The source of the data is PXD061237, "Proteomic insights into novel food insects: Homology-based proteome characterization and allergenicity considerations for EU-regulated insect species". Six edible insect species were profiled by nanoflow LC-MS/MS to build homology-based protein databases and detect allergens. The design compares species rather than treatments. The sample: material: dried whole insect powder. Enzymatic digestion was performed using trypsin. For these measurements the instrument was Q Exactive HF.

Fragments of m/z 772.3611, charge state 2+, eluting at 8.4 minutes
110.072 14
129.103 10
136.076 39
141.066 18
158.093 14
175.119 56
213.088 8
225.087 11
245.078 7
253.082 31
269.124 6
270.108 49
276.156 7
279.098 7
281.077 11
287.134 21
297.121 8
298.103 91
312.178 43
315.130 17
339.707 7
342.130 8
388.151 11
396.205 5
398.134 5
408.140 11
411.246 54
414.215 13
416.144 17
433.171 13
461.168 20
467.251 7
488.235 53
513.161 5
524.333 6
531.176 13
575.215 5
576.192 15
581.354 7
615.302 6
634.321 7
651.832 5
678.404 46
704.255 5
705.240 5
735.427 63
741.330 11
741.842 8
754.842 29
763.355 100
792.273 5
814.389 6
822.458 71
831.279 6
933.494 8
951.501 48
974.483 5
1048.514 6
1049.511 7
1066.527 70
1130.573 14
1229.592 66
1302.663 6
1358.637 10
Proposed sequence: QE(cam)YDESGPGIVHR
How sure: possible, 40%
Next best: (cam)-QEYDESGPGIVHR [unlikely, 20%]
The doubt is over which residue is modified.
Precursor neutral mass: 1542.708 Da
Annotated peaks under the best match:
110.072 14 imm(H)
129.103 10 unknown
136.076 39 imm(Y)
141.066 18 unknown
158.093 14 y_1-17
175.119 56 y_1
213.088 8 unknown
225.087 11 unknown
245.078 7 internal DE
253.082 31 unknown
269.124 6 unknown
270.108 49 unknown
276.156 7 unknown
279.098 7 internal YD
281.077 11 unknown
287.134 21 a_2
297.121 8 b_2-18
298.103 91 b_2-17
312.178 43 y_2
315.130 17 b_2
339.707 7 y_6^2+
342.130 8 unknown
388.151 11 unknown
396.205 5 unknown
398.134 5 unknown
408.140 11 internal YDE
411.246 54 y_3
414.215 13 unknown
416.144 17 unknown
433.171 13 unknown
461.168 20 b_3-17
467.251 7 y_9-18^2+
488.235 53 unknown
513.161 5 unknown
524.333 6 y_4
531.176 13 unknown
575.215 5 b_4-18
576.192 15 b_4-17
581.354 7 y_5
615.302 6 y_11^2+
634.321 7 unknown
651.832 5 unknown
678.404 46 y_6
704.255 5 b_5-18
705.240 5 b_5-17
735.427 63 y_7
741.330 11 unknown
741.842 8 unknown
754.842 29 unknown
763.355 100 parent-18^2+
792.273 5 b_6-17
814.389 6 unknown
822.458 71 y_8
831.279 6 unknown
933.494 8 y_9-18
951.501 48 y_9
974.483 5 unknown
1048.514 6 y_10-18
1049.511 7 y_10-17
1066.527 70 y_10
1130.573 14 unknown
1229.592 66 y_11
1302.663 6 unknown
1358.637 10 unknown